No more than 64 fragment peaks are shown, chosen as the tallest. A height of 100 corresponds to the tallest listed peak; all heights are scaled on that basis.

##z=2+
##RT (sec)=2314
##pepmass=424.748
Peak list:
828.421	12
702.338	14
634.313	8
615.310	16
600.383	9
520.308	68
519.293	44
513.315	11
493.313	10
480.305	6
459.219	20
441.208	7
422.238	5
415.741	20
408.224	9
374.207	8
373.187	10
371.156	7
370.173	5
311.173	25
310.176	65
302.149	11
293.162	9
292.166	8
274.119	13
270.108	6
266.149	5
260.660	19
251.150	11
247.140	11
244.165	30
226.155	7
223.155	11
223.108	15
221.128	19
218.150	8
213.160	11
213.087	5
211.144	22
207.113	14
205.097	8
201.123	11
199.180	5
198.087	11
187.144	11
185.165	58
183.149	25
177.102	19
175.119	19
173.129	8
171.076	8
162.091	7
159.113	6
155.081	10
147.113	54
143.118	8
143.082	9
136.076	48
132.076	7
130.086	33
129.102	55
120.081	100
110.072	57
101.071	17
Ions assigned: y1 +K = 147.113, y2 +Y = 310.176, y4 +PI = 520.308, y4^2 = 260.660, y1-H2O = 129.102, y1-NH3 = 130.086, y2-H2O = 292.166, b2-H2O = 198.087, b3-H2O = 311.173, b4-H2O = 408.224, a1 = 101.071, p-H2O^2 = 415.741, internal PIY = 374.207, Imm-Y = 136.076
Proposed sequence: QSLPIYK (strong, 90%)
Chemical formula: C40H65N9O11
Calculated mass: 847.4804 Da
Share of listed intensity explained: 36%
Backbone bonds with an ion: 3 of 6
From protein: ATP-dependent RNA helicase DHX8 (pea, A1Z9L3)
Position in protein: 584-590
Organism: Drosophila melanogaster
Measured neutral mass: 847.481 Da
Stretches of unproven order: Q1-L3, P4-I5

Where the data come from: This sample is of Drosophila melanogaster origin. The proteins underwent trypsin digestion. Which instrument and fragmentation? Q Exactive and HCD.